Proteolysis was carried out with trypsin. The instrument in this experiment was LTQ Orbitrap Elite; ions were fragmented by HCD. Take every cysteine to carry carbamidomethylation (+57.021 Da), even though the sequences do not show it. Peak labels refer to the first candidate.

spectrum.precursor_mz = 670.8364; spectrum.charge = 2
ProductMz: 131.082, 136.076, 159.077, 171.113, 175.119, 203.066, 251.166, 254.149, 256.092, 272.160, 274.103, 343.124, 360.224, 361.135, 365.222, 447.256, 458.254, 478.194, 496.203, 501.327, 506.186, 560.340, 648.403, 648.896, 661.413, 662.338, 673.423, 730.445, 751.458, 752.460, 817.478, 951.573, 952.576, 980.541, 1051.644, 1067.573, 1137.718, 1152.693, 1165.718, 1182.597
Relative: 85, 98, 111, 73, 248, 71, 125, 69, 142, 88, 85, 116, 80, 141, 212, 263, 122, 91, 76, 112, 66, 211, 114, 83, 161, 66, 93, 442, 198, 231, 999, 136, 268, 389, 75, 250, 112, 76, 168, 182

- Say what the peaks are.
  131.082	a2
136.076	imm Y
159.077	b2
171.113	internal-GL
203.066	internal-SD
256.092	b3-H2O
274.103	b3
343.124	b4-H2O
360.224	y3
361.135	b4
447.256	y4
506.186	b5-H2O
560.340	y5
673.423	y6
730.445	y7
817.478	y8
980.541	y9
1067.573	y10
1182.597	y11

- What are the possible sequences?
  ASDSYSGLLSNVK (confidence 99%)